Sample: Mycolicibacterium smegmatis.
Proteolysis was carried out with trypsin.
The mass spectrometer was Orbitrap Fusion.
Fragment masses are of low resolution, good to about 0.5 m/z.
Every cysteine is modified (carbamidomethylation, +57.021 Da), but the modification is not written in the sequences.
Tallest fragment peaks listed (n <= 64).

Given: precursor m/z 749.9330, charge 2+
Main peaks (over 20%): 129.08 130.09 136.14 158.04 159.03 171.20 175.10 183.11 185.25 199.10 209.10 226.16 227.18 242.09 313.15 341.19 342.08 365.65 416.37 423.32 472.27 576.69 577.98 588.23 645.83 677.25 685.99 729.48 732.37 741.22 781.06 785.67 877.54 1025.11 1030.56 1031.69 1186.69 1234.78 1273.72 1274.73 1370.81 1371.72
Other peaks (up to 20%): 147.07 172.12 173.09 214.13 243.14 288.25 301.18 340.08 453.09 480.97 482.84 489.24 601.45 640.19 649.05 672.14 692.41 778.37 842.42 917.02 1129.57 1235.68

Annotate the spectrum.
741.22 = prec-18^2, 175.10 = y1, 1030.56 = y9, 1370.81 = y13, 226.16 = b2, 1273.72 = y12, 685.99 = y13^2, 472.27 = y4 or y8^2, 1186.69 = y11, 313.15 = b3, 729.48 = y6, 1274.73 = y12 iso1, 1371.72 = y13 iso1, 158.04 = y1-17, 1031.69 = y9 iso1, 209.10 = b2-17, 601.45 = y5, 842.42 = y7, 1129.57 = y10, 288.25 = y2

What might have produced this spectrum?
KPSGVSTIQEALLR - 99%

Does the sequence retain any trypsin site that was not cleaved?
Zero.

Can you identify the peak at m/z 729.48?
Peak at m/z 729.48, assigned y6: the last 6 residues (QEALLR), charge 1+.

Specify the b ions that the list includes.
b2 and b3.

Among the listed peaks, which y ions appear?
y1, y2, y5, y6, y7, y9, y10, y11, y12 and y13.